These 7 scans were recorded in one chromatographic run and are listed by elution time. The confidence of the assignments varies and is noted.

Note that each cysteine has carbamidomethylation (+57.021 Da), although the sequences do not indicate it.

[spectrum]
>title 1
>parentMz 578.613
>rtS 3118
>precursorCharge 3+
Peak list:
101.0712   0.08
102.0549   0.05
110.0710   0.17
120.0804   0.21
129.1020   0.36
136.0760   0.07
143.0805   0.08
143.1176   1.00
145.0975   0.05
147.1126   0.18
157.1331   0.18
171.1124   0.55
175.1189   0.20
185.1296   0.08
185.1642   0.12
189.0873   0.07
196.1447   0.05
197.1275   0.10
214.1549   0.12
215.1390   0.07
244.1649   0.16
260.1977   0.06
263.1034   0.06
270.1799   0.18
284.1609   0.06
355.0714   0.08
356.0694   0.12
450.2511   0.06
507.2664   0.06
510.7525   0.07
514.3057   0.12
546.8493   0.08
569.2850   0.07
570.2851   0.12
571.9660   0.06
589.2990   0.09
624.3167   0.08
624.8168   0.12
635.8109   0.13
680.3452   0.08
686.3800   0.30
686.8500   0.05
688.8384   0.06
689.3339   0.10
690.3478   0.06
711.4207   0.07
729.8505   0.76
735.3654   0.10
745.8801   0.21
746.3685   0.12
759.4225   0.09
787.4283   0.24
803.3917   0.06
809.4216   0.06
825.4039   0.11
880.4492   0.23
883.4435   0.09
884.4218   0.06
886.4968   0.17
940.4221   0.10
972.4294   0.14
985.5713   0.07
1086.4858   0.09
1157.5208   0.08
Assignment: not identified
Precursor neutral mass: 1732.817 Da

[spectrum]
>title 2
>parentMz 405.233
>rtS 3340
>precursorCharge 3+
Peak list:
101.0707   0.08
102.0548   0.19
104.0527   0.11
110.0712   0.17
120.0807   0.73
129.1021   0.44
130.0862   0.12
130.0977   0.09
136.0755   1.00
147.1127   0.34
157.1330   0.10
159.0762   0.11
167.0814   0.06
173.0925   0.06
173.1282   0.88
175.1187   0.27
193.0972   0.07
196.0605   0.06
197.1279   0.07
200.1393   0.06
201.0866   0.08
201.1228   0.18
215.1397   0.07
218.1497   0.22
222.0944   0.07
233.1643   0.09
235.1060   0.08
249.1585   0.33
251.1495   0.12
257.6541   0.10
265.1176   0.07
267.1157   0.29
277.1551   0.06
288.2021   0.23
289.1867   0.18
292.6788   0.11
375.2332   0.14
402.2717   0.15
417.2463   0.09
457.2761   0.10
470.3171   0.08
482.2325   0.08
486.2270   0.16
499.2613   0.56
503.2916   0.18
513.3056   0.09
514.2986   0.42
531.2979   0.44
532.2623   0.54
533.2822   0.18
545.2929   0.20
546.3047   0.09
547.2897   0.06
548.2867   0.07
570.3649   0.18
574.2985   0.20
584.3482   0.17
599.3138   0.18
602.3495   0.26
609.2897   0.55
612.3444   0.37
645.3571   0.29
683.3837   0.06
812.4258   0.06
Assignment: IRDNLAELAAK (prob. 50%); alternatively IRDNIAELAAK (prob. 50%)
Leucine and isoleucine cannot be told apart here.
Precursor neutral mass: 1212.677 Da
Annotation under the best match:
147.11 → y1
218.15 → y2
289.19 → y3
402.27 → y4
602.35 → y6
499.26 → b4
612.34 → b5
683.38 → b6
812.43 → b7
129.10 → y1-H2O
130.09 → y1-NH3
200.14 → y2-H2O
201.12 → y2-NH3
513.31 → y5-H2O
482.23 → b4-NH3
584.35 → a5
102.05 → imm E

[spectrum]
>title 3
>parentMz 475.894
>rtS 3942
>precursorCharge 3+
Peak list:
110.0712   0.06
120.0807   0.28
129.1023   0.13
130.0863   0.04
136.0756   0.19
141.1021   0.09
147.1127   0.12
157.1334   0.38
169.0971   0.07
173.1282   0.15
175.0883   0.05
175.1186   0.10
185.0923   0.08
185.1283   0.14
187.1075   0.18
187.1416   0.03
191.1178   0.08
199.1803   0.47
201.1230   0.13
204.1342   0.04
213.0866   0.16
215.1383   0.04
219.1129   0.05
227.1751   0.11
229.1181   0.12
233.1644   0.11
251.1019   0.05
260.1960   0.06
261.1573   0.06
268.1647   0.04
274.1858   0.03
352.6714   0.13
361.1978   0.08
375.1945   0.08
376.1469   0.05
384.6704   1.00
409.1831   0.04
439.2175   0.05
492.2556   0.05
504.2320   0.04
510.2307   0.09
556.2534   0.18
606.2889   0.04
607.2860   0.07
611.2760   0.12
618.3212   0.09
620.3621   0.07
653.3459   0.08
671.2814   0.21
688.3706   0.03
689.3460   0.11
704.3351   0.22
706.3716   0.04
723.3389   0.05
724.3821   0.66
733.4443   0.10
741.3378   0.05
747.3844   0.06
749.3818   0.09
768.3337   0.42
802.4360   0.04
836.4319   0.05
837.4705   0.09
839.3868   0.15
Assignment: ALTDMGANDYINK (prob. 35%)
Precursor neutral mass: 1424.660 Da
Annotation:
147.11 → y1
261.16 → y2
185.13 → b2
129.10 → y1-H2O
130.09 → y1-NH3
504.23 → y9-H2O++
268.16 → b3-H2O
157.13 → a2
136.08 → imm Y

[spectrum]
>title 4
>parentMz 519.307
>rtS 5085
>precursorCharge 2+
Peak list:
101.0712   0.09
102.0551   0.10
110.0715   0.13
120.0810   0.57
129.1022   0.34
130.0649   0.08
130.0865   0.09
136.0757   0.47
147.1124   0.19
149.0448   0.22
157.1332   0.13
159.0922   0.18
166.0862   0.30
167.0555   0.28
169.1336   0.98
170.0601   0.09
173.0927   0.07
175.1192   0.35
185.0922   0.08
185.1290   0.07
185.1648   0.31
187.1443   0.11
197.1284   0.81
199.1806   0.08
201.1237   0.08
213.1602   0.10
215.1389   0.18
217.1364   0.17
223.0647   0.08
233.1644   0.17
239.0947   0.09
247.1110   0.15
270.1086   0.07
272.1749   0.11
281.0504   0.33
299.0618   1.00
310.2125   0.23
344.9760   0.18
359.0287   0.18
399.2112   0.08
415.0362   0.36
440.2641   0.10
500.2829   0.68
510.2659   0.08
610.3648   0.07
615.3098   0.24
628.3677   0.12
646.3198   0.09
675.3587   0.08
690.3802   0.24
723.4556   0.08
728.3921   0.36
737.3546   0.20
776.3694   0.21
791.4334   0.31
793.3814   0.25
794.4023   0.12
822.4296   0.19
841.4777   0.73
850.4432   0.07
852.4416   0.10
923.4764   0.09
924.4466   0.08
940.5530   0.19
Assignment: PVILDPIDR (prob. 90%)
Precursor neutral mass: 1036.599 Da
Annotation:
175.12 → y1
500.28 → y4
615.31 → y5
728.39 → y6
841.48 → y7
940.55 → y8
197.13 → b2
310.21 → b3
169.13 → a2

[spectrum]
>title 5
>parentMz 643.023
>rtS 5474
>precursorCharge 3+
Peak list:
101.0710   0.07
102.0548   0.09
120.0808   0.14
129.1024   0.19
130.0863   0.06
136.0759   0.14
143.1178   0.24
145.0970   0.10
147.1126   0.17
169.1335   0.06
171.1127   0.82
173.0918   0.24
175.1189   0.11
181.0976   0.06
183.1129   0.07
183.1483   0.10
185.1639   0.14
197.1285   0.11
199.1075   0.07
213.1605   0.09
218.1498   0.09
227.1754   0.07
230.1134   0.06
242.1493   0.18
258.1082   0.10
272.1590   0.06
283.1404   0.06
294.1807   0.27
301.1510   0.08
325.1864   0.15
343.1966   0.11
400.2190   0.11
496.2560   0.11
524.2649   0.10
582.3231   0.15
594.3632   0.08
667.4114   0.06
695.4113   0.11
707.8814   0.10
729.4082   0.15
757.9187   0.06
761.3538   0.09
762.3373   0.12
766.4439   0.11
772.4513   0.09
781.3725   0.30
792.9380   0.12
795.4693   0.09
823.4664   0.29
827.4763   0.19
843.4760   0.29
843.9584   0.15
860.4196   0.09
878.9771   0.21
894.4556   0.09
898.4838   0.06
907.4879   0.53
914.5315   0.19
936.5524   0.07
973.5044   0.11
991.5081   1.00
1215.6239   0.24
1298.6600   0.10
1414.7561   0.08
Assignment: TATPVTLEGLQARPFAVR (prob. 55%)
Precursor neutral mass: 1926.047 Da
Annotation:
175.12 → y1
729.41 → y13++
827.48 → y15++
173.09 → b2
145.10 → a2
101.07 → imm Q
102.05 → imm E
120.08 → imm F

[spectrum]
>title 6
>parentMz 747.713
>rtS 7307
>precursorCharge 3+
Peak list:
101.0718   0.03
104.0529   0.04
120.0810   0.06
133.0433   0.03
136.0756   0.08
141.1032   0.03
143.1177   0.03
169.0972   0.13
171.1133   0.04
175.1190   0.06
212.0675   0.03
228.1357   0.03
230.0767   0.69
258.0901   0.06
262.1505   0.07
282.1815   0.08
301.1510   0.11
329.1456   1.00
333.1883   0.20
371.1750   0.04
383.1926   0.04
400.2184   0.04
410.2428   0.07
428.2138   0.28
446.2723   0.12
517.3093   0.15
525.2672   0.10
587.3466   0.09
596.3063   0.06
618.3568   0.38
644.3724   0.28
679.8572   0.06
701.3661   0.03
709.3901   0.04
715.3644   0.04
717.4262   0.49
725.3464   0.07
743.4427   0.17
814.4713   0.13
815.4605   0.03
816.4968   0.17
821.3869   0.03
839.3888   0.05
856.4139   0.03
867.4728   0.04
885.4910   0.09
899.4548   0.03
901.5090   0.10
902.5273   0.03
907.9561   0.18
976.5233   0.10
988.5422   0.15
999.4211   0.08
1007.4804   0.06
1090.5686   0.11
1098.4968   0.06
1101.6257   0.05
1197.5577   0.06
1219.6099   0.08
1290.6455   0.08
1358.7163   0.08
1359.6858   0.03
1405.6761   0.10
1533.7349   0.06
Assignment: not identified
Precursor neutral mass: 2240.117 Da
Several fragments fit a peptide of similar m/z: VAMLTAGGLAPCLSSAVGGLIER [z=3] - b2 171.11, y1 175.12, y6 644.37, b8 701.37, y7 743.44, b10 885.49, y9 901.51, y10 988.54, y11 1101.63, y13 1358.72

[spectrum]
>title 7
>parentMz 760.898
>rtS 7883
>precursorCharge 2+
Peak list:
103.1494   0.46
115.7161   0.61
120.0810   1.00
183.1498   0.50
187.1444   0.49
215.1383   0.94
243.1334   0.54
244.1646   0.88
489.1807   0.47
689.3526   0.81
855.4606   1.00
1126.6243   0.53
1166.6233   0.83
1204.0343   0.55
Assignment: no peptide assigned
Precursor neutral mass: 1519.781 Da

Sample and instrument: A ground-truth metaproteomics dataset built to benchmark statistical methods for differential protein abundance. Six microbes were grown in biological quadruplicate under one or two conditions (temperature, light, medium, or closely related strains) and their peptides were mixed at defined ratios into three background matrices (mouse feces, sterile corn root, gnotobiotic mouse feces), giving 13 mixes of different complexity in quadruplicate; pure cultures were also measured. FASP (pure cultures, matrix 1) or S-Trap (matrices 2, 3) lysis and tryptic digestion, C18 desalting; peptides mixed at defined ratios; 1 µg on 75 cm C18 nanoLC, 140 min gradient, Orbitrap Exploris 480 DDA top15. Protease used: trypsin. Instrument: Orbitrap Exploris 480; fragmentation: HCD.